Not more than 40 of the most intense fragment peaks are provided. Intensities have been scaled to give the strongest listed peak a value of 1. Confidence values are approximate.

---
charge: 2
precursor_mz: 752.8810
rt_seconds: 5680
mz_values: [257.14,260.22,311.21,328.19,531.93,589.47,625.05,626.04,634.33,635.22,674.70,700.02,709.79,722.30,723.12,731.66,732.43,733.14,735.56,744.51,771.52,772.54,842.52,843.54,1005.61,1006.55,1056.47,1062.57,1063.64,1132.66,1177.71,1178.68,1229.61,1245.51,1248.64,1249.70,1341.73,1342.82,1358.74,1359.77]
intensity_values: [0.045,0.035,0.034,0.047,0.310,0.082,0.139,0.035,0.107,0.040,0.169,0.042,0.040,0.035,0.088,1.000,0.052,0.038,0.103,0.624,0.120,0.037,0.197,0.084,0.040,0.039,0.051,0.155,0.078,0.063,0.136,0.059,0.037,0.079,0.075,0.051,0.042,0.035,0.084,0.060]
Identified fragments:
b2	257.14
y2	260.22
b3-NH3	311.21
b3	328.19
y9²⁺	531.93
y10²⁺	589.47
y11²⁺	625.05
y5	634.33
y5 13C	635.22
y12²⁺	674.70
y6	771.52
y6 13C	772.54
y7	842.52
y7 13C	843.54
y8	1005.61
y9	1062.57
y9 13C	1063.64
b10	1132.66
y10	1177.71
y10 13C	1178.68
b11	1245.51
y11	1248.64
y11 13C	1249.70
b12-NH3	1341.73
b12-NH3 13C	1342.82
b12	1358.74
b12 13C	1359.77
Match: [Carbamyl]-NVADGYAHNFLIK
P(correct): 85%
Modified residues: carbamylation on the N-terminus; Precursor mass error: +0.3 ppm; Bond coverage: 11 of 12; Species: Bacillus subtilis; Precursor neutral mass: 1503.747 Da

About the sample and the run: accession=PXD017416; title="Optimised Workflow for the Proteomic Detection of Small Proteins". The sample under study is from Bacillus subtilis subsp. subtilis str. 168. Experimental condition: strain: 168 trp+; material: cells; extract: Lys-C digest; method: LTQ Orbitrap Elite, CID. Acquired with CID fragmentation. Fragments were measured at unit resolution, so match them within 0.5 m/z.